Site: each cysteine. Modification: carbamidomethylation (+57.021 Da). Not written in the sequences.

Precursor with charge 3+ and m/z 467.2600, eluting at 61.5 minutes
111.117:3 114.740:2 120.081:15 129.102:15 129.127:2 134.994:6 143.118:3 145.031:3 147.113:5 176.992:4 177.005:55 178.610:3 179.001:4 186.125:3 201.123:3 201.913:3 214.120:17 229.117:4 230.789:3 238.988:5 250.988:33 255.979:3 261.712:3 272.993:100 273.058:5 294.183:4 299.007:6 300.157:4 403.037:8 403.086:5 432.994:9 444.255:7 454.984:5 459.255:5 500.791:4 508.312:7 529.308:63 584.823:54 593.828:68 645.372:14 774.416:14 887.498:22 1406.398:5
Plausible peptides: {"GGVEGILEHTLFK": "99%"}
Modifications: none
Formula: C64H102N16O19
Intensity explained: 53%
From protein: Pre-mRNA-processing-splicing factor 8 (PRPF8, Q6P2Q9)
Position in protein: 1479-1491
Species: Homo sapiens
Matched peaks: immonium F at 120.081; y(1)-H2O at 129.102; y(1) at 147.113; a(3) at 186.125; internal VE-CO at 201.123; b(3) at 214.120; internal VE at 229.117; y(2) at 294.183; internal EGI at 300.157; y(7)++ at 444.255; y(8)++ at 500.791; y(4) at 508.312; y(9)++ at 529.308; y(10)-H2O++ at 584.823; y(10)++ at 593.828; y(5) at 645.372; y(6) at 774.416; y(7) at 887.498

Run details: Sampled organism(s): Homo sapiens. Frag. method: HCD.